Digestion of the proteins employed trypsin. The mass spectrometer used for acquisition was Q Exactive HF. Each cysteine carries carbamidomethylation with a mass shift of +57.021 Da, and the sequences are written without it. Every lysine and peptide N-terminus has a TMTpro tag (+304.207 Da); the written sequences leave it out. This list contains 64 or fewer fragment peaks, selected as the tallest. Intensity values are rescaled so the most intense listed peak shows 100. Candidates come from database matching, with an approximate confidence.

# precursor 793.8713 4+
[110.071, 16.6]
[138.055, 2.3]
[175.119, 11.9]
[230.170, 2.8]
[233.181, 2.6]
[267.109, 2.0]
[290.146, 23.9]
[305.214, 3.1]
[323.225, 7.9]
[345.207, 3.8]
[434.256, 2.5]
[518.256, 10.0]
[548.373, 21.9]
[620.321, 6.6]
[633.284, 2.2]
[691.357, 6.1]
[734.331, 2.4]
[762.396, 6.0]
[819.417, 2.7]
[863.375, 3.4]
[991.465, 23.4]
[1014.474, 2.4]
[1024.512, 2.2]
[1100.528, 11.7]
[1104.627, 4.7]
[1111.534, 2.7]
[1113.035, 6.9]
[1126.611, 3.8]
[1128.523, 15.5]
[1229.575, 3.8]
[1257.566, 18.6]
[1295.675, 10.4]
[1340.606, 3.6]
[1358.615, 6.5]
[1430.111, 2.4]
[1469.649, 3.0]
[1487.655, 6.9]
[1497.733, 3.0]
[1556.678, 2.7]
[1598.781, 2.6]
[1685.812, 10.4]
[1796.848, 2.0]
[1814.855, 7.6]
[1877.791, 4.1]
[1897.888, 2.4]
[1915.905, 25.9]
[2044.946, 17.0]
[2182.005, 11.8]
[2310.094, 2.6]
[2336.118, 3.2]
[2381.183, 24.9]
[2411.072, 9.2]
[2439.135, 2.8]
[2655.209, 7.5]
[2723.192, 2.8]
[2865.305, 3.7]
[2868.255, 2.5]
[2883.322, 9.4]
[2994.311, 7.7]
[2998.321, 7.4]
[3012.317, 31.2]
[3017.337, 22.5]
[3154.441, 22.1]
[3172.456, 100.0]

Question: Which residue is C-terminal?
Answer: Arginine (R)

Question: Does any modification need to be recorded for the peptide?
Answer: No modification to report.

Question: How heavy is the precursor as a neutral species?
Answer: It is 3171.456 Da, since (m/z − 1.00728) × 4 gives that value.

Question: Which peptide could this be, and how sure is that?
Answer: EGEAAGGDHETESTSDKETDIDDR
Probability correct: 99%

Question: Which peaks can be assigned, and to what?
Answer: 175.12 [y1], 290.15 [y2], 518.26 [y4], 633.28 [y5], 734.33 [y6], 863.38 [y7], 1295.68 [y8], 1497.73 [y10], 1598.78 [y11], 1685.81 [y12], 1814.86 [y13], 1915.91 [y14], 2044.95 [y15], 2182.01 [y16], 2411.07 [y19], 434.26 [b1], 620.32 [b3], 691.36 [b4], 762.40 [b5], 819.42 [b6], 991.47 [b8], 1128.52 [b9], 1257.57 [b10], 1358.62 [b11], 1487.66 [b12], 1877.79 [b16], 2310.09 [b17], 2439.14 [b18], 2655.21 [b20], 2883.32 [b22], 1796.85 [y13-H2O], 1897.89 [y14-H2O], 1340.61 [b11-H2O], 1469.65 [b12-H2O], 1556.68 [b13-H2O], 2865.31 [b22-H2O], 1100.53 [a9], 1229.58 [a10], 3172.46 [parent], 267.11 [int HE], 110.07 [H immonium], 305.21 [intact tag]

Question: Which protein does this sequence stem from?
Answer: Phosphatidate cytidylyltransferase 1 (Cds1, O35052), residues 23 to 46.

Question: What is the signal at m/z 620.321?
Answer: m/z 620.321 is labelled b3, which refers to the first 3 residues (EGE), charge 1+.

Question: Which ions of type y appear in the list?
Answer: y1, y2, y4, y5, y6, y7, y8, y10, y11, y12, y13, y14, y15, y16 and y19.

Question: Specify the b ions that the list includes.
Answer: b1, b3, b4, b5, b6, b8, b9, b10, b11, b12, b16, b17, b18, b20 and b22.